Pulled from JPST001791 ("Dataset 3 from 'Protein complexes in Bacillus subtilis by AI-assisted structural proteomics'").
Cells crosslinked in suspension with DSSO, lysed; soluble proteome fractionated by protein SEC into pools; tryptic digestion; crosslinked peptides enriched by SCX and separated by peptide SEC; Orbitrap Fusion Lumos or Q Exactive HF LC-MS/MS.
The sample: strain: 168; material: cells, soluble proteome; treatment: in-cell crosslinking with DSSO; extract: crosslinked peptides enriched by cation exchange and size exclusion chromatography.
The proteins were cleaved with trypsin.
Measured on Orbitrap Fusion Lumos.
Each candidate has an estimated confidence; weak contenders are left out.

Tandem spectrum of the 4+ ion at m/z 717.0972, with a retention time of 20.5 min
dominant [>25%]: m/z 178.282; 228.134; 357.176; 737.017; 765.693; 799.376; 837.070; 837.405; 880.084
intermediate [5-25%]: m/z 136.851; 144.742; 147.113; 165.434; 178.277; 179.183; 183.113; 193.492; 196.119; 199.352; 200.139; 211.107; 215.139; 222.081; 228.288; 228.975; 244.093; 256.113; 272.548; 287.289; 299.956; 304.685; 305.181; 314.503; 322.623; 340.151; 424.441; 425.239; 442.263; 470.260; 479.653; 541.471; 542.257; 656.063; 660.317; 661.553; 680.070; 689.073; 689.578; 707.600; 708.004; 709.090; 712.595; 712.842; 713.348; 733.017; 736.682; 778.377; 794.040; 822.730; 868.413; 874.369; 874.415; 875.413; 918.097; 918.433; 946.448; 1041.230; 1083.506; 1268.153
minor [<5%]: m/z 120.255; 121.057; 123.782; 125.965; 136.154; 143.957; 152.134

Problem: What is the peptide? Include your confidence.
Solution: LNELTSSM[+15.9949]QGHQVEIVHANTPEESAK (0.99)

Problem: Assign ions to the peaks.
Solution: [(147.113, "y1"), (200.139, "a2"), (211.107, "b2-17"), (215.139, "int(LT)"), (228.134, "b2"), (244.093, "int(NE)"), (305.181, "y3"), (340.151, "b3-17"), (357.176, "b3"), (442.263, "a4"), (470.260, "b4"), (542.257, "y10^2"), (660.317, "y6"), (712.595, "parent-18^4"), (712.842, "parent-18^4 iso1"), (736.682, "y20^3"), (737.017, "y20^3 iso1"), (765.693, "y21^3"), (799.376, "y22^3"), (837.070, "y23^3"), (837.405, "y23^3 iso1"), (875.413, "y8"), (880.084, "y24^3"), (918.097, "y25^3"), (918.433, "y25^3 iso1"), (946.448, "y9"), (1083.506, "y10")]

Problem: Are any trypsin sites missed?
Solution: Missed sites: 0.

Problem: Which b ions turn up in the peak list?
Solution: b2, b3 and b4.

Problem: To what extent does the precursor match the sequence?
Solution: Theory gives m/z 717.0975; the error is then -0.5 ppm.

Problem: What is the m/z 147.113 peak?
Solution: m/z 147.113 represents y1, namely the last residue (K), charge 1+.